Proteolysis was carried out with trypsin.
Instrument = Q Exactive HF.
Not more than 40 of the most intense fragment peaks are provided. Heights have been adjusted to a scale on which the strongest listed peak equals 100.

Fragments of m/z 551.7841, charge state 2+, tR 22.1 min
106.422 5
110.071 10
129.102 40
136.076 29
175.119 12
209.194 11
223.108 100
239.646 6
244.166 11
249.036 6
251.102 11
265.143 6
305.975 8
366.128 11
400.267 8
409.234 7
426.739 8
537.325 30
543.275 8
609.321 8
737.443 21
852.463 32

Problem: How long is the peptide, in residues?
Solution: The peptide has 9 residues.

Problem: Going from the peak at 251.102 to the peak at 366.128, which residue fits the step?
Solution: The two peaks differ by 115.026; this matches aspartate (D), residue mass 115.027.

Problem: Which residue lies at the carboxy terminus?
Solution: Lysine (K).

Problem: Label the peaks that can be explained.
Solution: [(223.108, "a2"), (129.102, "y1-H2O"), (852.463, "y7"), (537.325, "y4"), (136.076, "Imm-Y"), (737.443, "y6"), (366.128, "b3"), (251.102, "b2"), (244.166, "y2"), (110.071, "Imm-H"), (426.739, "y7 2+"), (400.267, "y3"), (543.275, "precursor-NH3 2+")]

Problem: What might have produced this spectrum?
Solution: SYDSLHRPK
Est. probability: 0.99
Next best: none

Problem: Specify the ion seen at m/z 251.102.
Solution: m/z: 251.102 | Ion: b2 | Description: the first 2 residues (SY), charge 1+

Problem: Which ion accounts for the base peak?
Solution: The ion a2 gives the peak at m/z 223.108; it corresponds to the first 2 residues (SY), charge 1+, minus CO.

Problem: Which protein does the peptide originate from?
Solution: Protein enabled homolog (ENAH, Q8N8S7), residues 528 to 536.